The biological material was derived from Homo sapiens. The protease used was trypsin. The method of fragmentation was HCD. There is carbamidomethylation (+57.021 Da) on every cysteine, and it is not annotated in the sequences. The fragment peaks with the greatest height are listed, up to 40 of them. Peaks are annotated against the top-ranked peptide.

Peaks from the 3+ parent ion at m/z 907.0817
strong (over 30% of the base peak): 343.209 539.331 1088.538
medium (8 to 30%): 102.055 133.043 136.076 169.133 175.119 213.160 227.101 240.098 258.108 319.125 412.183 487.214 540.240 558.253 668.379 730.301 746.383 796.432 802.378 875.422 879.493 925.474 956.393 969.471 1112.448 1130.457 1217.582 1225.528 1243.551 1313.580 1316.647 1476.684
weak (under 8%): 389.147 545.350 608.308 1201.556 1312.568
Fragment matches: 102.055 -> imm. E; 133.043 -> imm. C(cam); 136.076 -> imm. Y; 175.119 -> y1; 227.101 -> PE internal; 240.098 -> EQ-H2O internal; 258.108 -> EQ internal; 319.125 -> b4; 343.209 -> y3; 389.147 -> CVE internal; 412.183 -> PAAGD internal; 487.214 -> b6; 539.331 -> y5; 540.240 -> b7-H2O; 558.253 -> b7; 668.379 -> y6; 730.301 -> b9; 796.432 -> y7; 925.474 -> y8; 956.393 -> b11; 1088.538 -> y9; 1112.448 -> b13-H2O; 1130.457 -> b13; 1217.582 -> y10; 1225.528 -> b14-H2O; 1243.551 -> b14; 1316.647 -> y11; 1476.684 -> y12
Peptide: SSGSPAAGDPESSLCVEYEQEPVPAR
Match confidence: 99%
Could also be: nothing close
Modified residues: only the fixed ones
Chemical formula: C113H175N31O45S
Share of listed intensity explained: 84%
Cleavages seen: 16 of 25